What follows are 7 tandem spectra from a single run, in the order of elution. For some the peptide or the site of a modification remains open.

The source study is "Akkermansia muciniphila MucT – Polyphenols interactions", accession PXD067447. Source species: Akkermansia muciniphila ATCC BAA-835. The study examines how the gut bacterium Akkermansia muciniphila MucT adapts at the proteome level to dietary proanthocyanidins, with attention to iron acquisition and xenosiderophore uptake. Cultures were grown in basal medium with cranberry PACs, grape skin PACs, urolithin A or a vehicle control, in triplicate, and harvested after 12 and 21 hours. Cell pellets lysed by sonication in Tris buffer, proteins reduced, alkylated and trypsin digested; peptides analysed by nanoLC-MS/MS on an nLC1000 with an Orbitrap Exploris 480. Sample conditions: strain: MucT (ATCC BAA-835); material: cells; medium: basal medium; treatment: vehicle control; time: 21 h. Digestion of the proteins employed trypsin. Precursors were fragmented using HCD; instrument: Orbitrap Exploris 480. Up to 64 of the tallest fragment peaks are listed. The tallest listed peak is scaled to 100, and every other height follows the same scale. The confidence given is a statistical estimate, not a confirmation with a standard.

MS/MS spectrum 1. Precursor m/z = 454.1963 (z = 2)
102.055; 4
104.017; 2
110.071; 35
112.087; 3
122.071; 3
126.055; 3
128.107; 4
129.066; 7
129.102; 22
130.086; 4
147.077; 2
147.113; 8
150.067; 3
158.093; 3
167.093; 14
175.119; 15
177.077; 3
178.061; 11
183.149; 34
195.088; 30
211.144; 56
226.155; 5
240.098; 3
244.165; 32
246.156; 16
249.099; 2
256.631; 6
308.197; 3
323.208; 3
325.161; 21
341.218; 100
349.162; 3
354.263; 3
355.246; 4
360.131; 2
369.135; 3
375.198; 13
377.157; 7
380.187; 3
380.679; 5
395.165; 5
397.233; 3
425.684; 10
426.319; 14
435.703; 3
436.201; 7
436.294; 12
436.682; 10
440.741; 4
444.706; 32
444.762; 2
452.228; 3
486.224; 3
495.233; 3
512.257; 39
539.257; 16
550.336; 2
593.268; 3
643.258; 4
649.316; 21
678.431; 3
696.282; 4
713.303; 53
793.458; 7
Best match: no confident match

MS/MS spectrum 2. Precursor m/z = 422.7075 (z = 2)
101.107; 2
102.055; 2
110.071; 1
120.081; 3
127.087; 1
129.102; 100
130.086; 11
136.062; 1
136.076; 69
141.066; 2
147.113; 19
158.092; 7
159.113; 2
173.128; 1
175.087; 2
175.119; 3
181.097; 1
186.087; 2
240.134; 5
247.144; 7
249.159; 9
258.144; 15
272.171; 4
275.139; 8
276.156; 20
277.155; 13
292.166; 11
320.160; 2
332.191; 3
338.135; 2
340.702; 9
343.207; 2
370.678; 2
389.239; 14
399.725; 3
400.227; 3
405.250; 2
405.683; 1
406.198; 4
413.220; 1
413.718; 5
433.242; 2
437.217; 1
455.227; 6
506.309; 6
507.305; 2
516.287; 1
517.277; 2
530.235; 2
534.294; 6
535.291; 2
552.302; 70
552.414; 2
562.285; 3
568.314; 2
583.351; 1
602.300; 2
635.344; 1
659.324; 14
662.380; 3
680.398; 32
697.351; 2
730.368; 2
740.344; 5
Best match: TPSAPDEK [doubtful, 30%]
Labelled peaks:
K immonium	101.107
E immonium	102.055
y1-H2O	129.102
y1-NH3	130.086
y1	147.113
b2-H2O	181.097
a3	258.144
y2	276.156

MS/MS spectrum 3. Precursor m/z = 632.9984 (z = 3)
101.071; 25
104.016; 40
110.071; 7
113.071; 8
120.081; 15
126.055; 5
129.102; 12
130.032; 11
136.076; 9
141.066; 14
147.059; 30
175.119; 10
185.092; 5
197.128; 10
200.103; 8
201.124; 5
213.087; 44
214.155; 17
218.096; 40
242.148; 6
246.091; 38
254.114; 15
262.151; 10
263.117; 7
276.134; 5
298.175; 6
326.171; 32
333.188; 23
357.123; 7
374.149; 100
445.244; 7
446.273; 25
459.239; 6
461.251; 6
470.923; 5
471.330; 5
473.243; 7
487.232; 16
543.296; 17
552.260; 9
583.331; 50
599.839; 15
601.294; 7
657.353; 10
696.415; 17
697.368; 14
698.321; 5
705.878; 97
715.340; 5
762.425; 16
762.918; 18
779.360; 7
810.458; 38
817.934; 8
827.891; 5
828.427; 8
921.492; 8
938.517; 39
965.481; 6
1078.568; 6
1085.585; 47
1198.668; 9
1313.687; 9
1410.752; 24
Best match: no reliable match

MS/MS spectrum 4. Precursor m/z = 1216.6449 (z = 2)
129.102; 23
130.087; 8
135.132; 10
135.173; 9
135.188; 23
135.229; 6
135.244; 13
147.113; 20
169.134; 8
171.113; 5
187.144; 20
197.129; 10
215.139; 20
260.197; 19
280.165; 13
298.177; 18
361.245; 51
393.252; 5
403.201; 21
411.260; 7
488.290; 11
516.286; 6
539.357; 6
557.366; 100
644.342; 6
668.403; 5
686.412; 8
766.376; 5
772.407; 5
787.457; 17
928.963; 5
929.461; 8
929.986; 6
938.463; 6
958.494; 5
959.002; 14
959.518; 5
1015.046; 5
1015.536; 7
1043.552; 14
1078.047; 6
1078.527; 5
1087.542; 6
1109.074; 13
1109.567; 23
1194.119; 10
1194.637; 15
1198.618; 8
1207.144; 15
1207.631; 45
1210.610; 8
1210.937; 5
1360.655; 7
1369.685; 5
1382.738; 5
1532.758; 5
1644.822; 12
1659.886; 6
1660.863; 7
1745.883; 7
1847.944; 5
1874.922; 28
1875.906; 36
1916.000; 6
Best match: unidentified
Part of the spectrum fits: TLMGIGAQNYYRYLTEPVTLK/2 at m/z 1216.14, with y1 147.113, b2 215.139, y2 260.197, y3 361.245, b4 403.201, b5 516.286, y5 557.366, b7 644.342, y6 686.412, b8 772.407, y7 787.457, b14 1644.822, b16 1874.922, y16 1916.000

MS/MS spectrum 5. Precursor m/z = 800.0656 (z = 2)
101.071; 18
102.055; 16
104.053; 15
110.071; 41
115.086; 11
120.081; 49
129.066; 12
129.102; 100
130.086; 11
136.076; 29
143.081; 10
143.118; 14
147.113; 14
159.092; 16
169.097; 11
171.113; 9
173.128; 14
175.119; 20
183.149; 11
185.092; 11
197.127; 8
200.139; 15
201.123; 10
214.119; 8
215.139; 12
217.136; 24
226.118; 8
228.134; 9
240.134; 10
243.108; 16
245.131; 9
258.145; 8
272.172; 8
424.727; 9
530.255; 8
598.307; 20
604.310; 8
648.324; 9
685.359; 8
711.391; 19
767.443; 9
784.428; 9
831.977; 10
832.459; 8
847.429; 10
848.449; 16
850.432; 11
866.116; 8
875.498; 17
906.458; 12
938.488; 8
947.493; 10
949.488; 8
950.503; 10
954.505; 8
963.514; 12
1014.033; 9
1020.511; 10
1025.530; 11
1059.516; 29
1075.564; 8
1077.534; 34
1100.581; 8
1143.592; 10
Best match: unidentified

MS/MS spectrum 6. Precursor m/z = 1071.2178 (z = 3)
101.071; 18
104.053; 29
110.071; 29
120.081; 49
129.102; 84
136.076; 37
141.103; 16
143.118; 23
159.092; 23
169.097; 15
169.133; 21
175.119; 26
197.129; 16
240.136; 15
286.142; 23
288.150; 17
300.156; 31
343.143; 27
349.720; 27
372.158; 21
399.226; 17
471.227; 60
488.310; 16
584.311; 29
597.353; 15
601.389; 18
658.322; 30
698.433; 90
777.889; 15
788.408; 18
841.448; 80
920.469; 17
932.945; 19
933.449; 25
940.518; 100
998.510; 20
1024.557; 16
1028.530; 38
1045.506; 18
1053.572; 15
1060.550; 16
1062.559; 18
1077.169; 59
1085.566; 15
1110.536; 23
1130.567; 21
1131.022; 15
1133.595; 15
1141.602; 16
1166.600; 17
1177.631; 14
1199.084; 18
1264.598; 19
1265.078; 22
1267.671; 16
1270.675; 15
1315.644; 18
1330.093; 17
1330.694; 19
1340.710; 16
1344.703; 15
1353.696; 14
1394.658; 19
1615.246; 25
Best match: unidentified

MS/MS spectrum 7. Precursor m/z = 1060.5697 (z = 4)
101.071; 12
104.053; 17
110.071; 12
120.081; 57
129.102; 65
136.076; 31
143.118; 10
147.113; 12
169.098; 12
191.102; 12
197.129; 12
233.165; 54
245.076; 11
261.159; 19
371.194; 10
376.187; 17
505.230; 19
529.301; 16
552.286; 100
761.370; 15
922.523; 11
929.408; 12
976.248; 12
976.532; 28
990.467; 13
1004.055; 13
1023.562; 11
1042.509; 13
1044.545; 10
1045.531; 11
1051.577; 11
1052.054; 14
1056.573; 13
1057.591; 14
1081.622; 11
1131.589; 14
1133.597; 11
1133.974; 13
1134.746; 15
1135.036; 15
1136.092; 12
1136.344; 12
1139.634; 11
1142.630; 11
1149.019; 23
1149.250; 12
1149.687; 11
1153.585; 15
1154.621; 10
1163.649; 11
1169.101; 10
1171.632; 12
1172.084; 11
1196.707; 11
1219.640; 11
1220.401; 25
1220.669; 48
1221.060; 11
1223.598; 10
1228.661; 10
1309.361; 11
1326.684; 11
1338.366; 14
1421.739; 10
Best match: no confident match